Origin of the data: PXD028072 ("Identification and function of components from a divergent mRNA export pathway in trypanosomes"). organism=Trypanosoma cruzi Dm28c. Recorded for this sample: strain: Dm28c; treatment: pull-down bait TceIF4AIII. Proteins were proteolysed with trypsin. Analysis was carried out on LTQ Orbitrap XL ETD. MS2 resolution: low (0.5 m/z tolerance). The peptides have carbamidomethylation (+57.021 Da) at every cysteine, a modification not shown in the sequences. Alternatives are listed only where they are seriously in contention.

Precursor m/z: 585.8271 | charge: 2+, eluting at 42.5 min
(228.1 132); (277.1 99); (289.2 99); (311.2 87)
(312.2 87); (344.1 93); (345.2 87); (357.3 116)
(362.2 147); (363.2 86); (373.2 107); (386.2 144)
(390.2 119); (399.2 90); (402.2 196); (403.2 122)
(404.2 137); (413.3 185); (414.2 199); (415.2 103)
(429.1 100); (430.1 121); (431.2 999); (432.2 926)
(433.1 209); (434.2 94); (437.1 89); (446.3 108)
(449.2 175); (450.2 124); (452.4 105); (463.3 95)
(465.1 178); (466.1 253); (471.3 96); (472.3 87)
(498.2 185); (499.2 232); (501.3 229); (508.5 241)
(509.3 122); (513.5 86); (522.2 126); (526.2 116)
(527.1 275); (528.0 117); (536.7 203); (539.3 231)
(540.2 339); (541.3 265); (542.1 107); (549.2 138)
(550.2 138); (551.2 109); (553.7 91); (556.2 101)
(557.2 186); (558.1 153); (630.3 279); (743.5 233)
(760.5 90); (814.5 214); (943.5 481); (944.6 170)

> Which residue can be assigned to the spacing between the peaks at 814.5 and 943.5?
A difference of 129.0 is observed; it matches glutamate (E), residue mass 129.0.

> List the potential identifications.
VQEALEVLNR, very high, 99%

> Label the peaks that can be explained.
y(8) (943.5), y(5) (630.3), y(6) (743.5), y(4) (501.3), y(7) (814.5), y(3) (402.2), y(8) isotope (944.6), b(2) (228.1), b(3) (357.3), y(2) (289.2)

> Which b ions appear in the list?
b2 and b3.